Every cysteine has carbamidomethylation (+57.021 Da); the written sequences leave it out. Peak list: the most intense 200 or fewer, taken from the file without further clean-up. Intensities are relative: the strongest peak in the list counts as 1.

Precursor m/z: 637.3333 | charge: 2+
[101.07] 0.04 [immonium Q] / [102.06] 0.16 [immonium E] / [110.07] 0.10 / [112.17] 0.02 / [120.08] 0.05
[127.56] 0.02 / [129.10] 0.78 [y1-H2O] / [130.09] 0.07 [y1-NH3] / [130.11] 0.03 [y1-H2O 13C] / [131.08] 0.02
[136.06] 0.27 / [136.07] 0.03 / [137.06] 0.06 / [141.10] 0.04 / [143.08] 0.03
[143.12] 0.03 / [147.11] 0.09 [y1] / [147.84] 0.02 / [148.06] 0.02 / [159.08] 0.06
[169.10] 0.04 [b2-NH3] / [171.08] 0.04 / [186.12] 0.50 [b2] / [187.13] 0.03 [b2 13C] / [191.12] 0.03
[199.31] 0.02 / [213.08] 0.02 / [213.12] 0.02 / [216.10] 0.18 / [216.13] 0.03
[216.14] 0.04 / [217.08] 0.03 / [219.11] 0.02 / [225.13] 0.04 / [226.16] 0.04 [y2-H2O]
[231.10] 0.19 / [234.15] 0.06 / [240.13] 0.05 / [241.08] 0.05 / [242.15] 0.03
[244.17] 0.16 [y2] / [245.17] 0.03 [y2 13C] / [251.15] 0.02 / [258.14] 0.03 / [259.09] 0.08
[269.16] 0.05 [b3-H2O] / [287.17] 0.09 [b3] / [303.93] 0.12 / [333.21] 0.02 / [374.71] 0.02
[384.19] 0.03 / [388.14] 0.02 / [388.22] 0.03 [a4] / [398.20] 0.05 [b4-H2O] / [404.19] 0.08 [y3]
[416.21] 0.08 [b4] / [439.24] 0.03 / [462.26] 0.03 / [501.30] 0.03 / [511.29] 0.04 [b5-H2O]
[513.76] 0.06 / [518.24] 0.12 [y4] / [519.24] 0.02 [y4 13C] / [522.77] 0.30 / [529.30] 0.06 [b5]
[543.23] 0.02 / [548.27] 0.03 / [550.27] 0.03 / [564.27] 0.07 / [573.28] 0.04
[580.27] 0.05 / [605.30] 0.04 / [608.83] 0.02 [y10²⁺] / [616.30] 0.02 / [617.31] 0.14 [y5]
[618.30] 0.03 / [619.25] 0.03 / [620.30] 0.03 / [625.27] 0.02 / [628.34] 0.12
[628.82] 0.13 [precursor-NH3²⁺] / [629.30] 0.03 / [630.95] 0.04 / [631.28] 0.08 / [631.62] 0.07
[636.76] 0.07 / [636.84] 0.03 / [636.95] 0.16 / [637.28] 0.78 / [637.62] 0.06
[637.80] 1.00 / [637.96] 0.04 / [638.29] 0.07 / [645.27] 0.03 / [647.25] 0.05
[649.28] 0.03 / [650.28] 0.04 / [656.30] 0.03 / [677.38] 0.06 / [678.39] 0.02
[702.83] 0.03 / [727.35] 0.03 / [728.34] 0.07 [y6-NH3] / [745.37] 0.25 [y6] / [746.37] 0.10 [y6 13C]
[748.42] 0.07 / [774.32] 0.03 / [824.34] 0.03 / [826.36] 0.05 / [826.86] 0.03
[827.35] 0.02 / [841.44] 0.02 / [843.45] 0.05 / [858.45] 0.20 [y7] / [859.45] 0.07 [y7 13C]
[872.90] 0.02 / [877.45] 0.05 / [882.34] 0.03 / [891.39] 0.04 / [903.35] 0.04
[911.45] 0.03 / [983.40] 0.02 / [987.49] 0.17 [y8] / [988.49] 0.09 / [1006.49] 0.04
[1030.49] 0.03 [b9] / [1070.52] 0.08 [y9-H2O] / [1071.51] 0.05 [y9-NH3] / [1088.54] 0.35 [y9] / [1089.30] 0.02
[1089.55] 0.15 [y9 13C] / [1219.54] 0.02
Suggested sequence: GKTEIQVNCPK
Estimated confidence: 99%
Modified residues: only the fixed ones
Elemental formula: C53H92N16O18S
Calculated mass: 1272.6496 Da
Share of listed intensity explained: 41%
Bonds covered: 10 of 10
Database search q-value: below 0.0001
Source protein: Synaptophysin-like protein 1 (Sypl1, O09117)
Residues: 56-66
Observed mass: 1272.652 Da

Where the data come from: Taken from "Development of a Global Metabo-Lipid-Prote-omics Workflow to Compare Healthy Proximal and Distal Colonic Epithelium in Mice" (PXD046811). Species of origin: Mus musculus. Experimental condition: genotype: wild type; health: healthy. Digest: trypsin. Acquisition details: instrument Q Exactive HF-X, fragmentation HCD.